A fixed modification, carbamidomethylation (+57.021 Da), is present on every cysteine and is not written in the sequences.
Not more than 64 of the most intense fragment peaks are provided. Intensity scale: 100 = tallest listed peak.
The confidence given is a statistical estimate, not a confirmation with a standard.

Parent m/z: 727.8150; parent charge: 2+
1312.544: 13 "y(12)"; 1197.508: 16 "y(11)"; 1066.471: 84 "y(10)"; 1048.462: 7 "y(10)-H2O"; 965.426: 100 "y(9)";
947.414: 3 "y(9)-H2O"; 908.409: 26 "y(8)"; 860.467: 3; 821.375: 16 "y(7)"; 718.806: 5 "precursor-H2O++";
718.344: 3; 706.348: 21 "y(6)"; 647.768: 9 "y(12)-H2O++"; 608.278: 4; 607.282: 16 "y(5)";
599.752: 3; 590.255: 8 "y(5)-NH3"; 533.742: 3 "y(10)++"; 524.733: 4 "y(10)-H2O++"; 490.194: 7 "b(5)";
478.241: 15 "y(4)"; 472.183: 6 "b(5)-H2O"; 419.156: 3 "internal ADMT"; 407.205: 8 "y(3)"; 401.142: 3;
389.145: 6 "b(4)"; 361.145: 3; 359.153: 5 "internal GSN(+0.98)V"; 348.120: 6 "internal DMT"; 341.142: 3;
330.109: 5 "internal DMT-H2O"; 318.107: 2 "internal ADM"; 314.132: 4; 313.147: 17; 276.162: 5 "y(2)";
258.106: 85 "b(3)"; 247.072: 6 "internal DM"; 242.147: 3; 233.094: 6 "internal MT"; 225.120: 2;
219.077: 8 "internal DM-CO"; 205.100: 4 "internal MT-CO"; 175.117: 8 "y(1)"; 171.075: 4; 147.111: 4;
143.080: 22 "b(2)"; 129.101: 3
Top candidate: AADMTGSN(+0.98)VEAMTR
Reliability: confident
Alternatives: none found
Precursor mass error: -1.6 ppm
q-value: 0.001
Precursor neutral mass: 1453.615 Da
Residues whose order the peaks leave open: none

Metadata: The digestion used trypsin. Spectra from Orbitrap Exploris 480, fragmentation method HCD.